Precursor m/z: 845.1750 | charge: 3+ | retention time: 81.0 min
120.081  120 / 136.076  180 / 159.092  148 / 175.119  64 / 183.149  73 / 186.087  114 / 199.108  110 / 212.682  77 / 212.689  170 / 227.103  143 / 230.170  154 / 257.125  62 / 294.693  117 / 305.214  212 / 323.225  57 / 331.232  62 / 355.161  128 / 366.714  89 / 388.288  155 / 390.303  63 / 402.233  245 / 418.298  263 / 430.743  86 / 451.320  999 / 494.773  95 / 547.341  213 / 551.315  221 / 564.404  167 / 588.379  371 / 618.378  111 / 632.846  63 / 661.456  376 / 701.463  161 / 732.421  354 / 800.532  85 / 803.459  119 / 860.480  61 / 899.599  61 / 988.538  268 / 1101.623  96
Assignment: [TMTpro]-IEANAGQLYLTGVVVLHK[TMTpro] (0.99)
PTMs: a TMTpro tag on the N-terminus and a TMTpro tag on K18; Formula: C104[13C]14H195N25[15N]4O31; Calculated mass: 2532.4925 Da; Share of listed intensity explained: 58%; Backbone bonds with an ion: 13 of 17; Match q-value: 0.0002; Measured neutral mass: 2532.503 Da
Peak annotations:
120.081  120 (?) / 136.076  180 (immonium Y) / 159.092  148 (?) / 175.119  64 (?) / 183.149  73 (?) / 186.087  114 (int. AN) / 199.108  110 (?) / 212.682  77 (?) / 212.689  170 (?) / 227.103  143 (?) / 230.170  154 (?) / 257.125  62 (int. ANA) / 294.693  117 (y_2++) / 305.214  212 (intact tag) / 323.225  57 (?) / 331.232  62 (?) / 355.161  128 (?) / 366.714  89 (?) / 388.288  155 (?) / 390.303  63 (a_1) / 402.233  245 (?) / 418.298  263 (b_1) / 430.743  86 (?) / 451.320  999 (y_1) / 494.773  95 (?) / 547.341  213 (b_2) / 551.315  221 (?) / 564.404  167 (?) / 588.379  371 (y_2) / 618.378  111 (b_3) / 632.846  63 (?) / 661.456  376 (?) / 701.463  161 (y_3) / 732.421  354 (b_4) / 800.532  85 (y_4) / 803.459  119 (b_5) / 860.480  61 (b_6) / 899.599  61 (y_5) / 988.538  268 (b_7) / 1101.623  96 (b_8)

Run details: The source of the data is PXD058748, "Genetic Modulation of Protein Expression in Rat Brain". Sample: Rattus norvegicus. Experimental condition: material: whole brain. Cleaved with trypsin. Fragmentation: HCD; instrument: Orbitrap Fusion.